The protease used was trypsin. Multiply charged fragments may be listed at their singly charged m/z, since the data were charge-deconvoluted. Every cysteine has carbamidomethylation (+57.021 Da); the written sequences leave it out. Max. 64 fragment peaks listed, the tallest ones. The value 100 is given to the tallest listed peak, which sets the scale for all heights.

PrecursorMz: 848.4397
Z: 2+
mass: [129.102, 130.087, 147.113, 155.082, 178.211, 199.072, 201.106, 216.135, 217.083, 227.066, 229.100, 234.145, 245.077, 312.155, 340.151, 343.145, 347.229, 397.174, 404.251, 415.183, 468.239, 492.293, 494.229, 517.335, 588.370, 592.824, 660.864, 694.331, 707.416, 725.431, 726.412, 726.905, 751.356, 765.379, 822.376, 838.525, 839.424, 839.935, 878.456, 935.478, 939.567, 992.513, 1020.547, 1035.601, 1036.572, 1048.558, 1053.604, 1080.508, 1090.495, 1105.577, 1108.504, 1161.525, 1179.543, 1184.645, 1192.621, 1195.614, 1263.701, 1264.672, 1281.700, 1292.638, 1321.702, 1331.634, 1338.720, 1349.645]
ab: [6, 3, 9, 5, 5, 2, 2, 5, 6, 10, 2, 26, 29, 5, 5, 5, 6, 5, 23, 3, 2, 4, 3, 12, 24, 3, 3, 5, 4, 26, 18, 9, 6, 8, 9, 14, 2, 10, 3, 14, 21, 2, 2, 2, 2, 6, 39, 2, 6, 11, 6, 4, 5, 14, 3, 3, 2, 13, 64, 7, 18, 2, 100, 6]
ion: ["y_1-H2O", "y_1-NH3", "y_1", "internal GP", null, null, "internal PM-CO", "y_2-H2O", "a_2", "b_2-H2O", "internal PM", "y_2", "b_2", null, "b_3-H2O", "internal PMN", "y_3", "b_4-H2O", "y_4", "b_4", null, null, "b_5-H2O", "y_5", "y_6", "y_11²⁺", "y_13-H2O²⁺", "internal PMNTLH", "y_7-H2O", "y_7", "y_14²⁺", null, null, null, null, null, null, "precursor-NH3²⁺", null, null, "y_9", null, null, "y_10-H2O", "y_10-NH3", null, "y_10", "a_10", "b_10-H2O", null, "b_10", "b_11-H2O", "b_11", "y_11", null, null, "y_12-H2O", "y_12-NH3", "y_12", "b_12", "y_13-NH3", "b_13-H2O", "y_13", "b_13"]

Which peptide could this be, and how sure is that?
EDIGPMNTLHALGLSK - 99%

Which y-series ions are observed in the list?
y1, y2, y3, y4, y5, y6, y7, y9, y10, y11, y12, y13 and y14.